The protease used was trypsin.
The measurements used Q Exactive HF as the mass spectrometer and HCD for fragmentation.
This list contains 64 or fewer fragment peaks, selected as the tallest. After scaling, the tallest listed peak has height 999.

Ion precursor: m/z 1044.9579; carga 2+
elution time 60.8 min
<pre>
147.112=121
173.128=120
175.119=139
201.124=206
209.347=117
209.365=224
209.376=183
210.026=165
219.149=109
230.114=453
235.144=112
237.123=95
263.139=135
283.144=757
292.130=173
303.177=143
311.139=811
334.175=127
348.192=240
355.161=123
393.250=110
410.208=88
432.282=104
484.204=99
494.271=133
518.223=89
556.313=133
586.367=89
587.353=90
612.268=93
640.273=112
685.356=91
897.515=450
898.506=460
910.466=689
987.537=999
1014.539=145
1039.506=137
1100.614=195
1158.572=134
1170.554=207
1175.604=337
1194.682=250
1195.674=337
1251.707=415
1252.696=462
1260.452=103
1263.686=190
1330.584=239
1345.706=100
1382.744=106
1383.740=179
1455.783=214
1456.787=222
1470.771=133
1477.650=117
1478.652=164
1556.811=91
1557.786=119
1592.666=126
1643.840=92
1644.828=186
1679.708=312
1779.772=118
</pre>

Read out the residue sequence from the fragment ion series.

The precursor m/z of 1044.9579 at charge 2+ translates to a neutral mass of 2087.901 Da.

y ladder, read from the C-terminal end, beginning with water plus a proton (19.018):
y1 147.112: +128.094 = K
y3 393.250: +246.138 = a gap consistent with F + V
y4 556.313: +163.063 = Y
y5 685.356: +129.043 = E
y7 910.466: +225.110 = a gap consistent with P + Q
y8 1039.506: +129.040 = E
y9 1170.554: +131.048 = M
y10 1330.584: +160.030 = C(+57.02)
y11 1477.650: +147.066 = F
y12 1592.666: +115.016 = D
y13 1679.708: +87.042 = S
Subtracting the last y ion from MH+: 409.20 = an unresolved gap

The b ladder begins at 1.007 (a proton) and is read from the N-terminus:
b2 311.139: +310.132 = a gap consistent with F + Y
b3 410.208: +99.069 = V
b5 612.268: +202.060 = a gap consistent with A + M, or D + S

Partial sequence: <gap 310.132>VSDFC[Carbamidomethyl]ME<gap 225.110>EY<gap 246.138>K.

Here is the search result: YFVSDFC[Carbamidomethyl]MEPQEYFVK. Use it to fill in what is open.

The gap of 310.132 is YF, calculated 310.132.
The gap of 225.110 is PQ, calculated 225.111.
The gap of 246.138 is FV, calculated 246.137.
Total: 2087.901 Da calculated, 2087.901 Da from the precursor.

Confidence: very strong
Annotation:
147.112,y1
393.250,y3
556.313,y4
685.356,y5
910.466,y7
1039.506,y8
1170.554,y9
1330.584,y10
1477.650,y11
1592.666,y12
1679.708,y13
311.139,b2
410.208,b3
612.268,b5
283.144,a2
334.175,FVS internal
355.161,EPQ internal
484.204,EPQE internal
518.223,PQEY internal
1478.652,y11 isotope